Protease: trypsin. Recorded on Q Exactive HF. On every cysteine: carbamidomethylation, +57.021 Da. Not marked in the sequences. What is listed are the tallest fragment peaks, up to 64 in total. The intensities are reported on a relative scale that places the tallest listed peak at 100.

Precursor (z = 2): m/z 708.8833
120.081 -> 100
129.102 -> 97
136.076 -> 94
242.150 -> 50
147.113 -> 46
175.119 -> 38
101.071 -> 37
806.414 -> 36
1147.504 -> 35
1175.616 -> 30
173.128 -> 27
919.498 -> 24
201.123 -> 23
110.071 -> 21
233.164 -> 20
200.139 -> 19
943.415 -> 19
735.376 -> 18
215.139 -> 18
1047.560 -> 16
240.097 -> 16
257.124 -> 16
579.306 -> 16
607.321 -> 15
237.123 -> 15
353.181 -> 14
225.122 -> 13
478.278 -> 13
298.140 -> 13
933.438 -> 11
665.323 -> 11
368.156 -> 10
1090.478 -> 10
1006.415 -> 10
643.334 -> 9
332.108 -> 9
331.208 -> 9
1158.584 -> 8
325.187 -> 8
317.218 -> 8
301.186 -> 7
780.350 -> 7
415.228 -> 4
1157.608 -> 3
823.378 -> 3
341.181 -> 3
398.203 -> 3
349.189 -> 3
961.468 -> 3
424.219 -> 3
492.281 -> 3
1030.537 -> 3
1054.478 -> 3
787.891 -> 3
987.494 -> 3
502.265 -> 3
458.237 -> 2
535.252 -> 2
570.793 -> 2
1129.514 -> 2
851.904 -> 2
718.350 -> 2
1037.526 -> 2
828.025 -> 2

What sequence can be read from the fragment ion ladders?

The precursor, m/z 708.8833 with charge state 2+, has neutral mass 1415.752 Da.

y series read C-terminus first; origin at water plus a proton (19.018):
y1 175.119: +156.101 = R
y(n) 331.208: +156.089 = tentatively R, or G + V, order unknown
y(n) 478.278: +147.070 = F
y(n) 607.321: +129.043 = E
y(n) 735.376: +128.055 = Q
y(n) 806.414: +71.038 = A
y(n) 919.498: +113.084 = L/I
y(n) 1047.560: +128.062 = Q
y(n) 1175.616: +128.056 = Q
The gap from the last y ion to the whole peptide (MH+) is 241.14, which corresponds to tentatively L/I + Q, order unknown

Sequence with mass gaps: <gap 241.14>QQLAQEF<gap 156.089>R. L stands for leucine or isoleucine, which have the same mass.

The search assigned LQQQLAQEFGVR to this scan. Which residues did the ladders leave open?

241.14 = LQ (calculated 241.143)
156.089 = GV (calculated 156.090)
Whole peptide: calculated 1415.752 Da, measured 1415.752.

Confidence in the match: 0.99
Interpreted peaks:
101.071: imm Q
120.081: imm F
175.119: y1
225.122: b2-NH3
242.150: b2
331.208: y3
353.181: b3-NH3
478.278: y4
579.306: y10-H2O^2
607.321: y5
643.334: y11-H2O^2
718.350: y6-NH3
735.376: y6
806.414: y7
919.498: y8
1030.537: y9-NH3
1047.560: y9
1157.608: y10-H2O
1158.584: y10-NH3
1175.616: y10